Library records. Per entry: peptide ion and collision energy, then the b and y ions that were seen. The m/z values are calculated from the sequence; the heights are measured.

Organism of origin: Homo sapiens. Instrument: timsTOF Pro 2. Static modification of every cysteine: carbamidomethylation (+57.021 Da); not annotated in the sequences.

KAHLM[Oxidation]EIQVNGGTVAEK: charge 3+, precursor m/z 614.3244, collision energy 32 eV
276.16 49 y2
299.16 53 b5++
337.20 56 b3
347.19 38 y3
363.68 37 b6++
388.20 54 y8++
420.23 75 b7++
450.28 23 b4
484.26 49 b8++
501.76 54 y10++
533.79 69 b9++
547.31 37 y5
590.81 42 b10++
597.32 56 b5
604.33 28 y6
647.83 38 b12++
661.35 59 y7
726.36 30 b6
775.39 100 y8
821.42 18 y15++
839.44 32 b7
847.93 49 b16++
874.46 29 y9
967.50 50 b8
1002.52 35 y10
1066.57 20 b9

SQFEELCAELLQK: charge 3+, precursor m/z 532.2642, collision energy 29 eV
275.17 18 y2
363.17 23 b3
388.26 29 y3
487.77 40 y8++
492.21 53 b4
501.34 56 y4
621.25 82 b5
630.38 100 y5
701.42 50 y6
734.34 27 b6
861.45 55 y7
894.37 24 b7
965.40 27 b8
974.53 25 y8
1103.58 14 y9

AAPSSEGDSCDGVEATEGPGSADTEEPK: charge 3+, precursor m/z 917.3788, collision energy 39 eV
515.74 94 y10++
543.24 52 b6
544.25 56 y11++
600.26 100 b7
694.81 82 y14++
715.29 56 b8
789.36 46 y7
802.32 79 b9
1030.47 70 y10
1087.49 57 y11
1233.47 43 b13
1317.58 21 y13

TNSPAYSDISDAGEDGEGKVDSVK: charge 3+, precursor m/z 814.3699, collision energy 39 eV
459.75 61 y9++
547.31 46 y5
610.29 85 y12++
634.28 86 b6
675.40 18 y6
732.43 37 y7
746.84 83 y15++
803.38 65 y16++
860.90 100 y17++
861.47 39 y8
904.41 39 y18++
918.49 32 y9
985.94 59 y19++
1021.46 66 y20++
1069.99 27 y21++
1113.51 55 y22++

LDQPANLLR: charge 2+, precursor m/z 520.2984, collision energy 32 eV
288.20 9 y2
357.18 12 b3
401.29 7 y3
454.23 2 b4
515.33 14 y4
586.37 34 y5
683.42 100 y6
811.48 14 y7
865.48 4 b8
926.51 12 y8